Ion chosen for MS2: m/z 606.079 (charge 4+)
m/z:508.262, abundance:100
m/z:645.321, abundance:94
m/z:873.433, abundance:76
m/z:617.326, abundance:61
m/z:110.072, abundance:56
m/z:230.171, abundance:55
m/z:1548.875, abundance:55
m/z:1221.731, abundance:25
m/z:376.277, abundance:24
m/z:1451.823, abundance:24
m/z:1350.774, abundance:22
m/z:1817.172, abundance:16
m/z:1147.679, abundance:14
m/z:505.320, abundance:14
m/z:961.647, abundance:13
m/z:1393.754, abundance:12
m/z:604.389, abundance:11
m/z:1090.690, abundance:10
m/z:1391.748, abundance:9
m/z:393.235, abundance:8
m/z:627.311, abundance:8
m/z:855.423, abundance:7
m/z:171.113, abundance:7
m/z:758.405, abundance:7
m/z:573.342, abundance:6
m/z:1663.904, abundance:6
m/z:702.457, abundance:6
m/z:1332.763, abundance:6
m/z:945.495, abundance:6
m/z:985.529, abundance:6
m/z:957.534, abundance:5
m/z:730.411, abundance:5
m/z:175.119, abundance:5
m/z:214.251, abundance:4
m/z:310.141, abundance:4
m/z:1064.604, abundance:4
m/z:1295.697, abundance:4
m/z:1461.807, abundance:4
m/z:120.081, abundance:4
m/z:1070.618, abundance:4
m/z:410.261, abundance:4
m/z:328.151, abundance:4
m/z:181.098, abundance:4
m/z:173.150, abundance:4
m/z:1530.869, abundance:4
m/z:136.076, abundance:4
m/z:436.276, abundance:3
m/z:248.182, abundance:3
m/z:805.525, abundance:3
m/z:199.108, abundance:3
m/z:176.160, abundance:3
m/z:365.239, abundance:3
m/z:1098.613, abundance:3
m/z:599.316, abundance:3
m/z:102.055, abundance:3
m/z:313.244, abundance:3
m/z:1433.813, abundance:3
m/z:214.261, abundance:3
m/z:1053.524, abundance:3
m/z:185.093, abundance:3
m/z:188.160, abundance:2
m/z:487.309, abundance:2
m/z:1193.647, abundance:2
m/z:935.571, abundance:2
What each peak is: {"y1": 376.28, "y2": 505.32, "y3": 604.39, "y4": 961.65, "y5": 1090.69, "y6": 1221.73, "y7": 1350.77, "y8": 1451.82, "y9": 1548.88, "y10": 1663.90, "y12^2": 957.53, "b1": 393.24, "b2": 508.26, "b3": 645.32, "b4": 758.41, "b5": 873.43, "y2-H2O": 487.31, "y7-H2O": 1332.76, "y8-H2O": 1433.81, "y9-H2O": 1530.87, "b3-H2O": 627.31, "b5-H2O": 855.42, "b7-H2O": 1053.52, "a1": 365.24, "a3": 617.33, "a4": 730.41, "int. PT-CO": 171.11, "int. PT-H2O": 181.10, "int. PT": 199.11, "int. PTE-H2O": 310.14, "int. PTE": 328.15, "int. PTEMEK[+229.1629]": 945.50, "Imm-E": 102.06, "Imm-H": 110.07, "Imm-Y": 136.08, "whole tag": 230.17}
First choice: [+229.1629]-YDHLDPTEMEK[+229.1629]VEK[+229.1629] - 0.99
Mods: a TMT 6/10/11-plex tag on the N-terminus, a TMT 6/10/11-plex tag on K11 and a TMT 6/10/11-plex tag on K14; Calculated monoisotopic mass: 2420.2866 Da; Cleavages seen: 13 of 13; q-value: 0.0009; Source protein: Heat shock 70 kDa protein 4L (HSPA4L, O95757); Species: Homo sapiens; Measured neutral mass: 2420.287 Da

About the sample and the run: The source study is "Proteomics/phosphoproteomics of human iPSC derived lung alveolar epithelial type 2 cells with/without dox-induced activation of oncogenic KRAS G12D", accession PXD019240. Taxon: Homo sapiens. The digesting enzyme was trypsin. MS instrument: Q Exactive HF-X. Where isotope peaks gave a fragment's charge, it was converted to its singly charged m/z.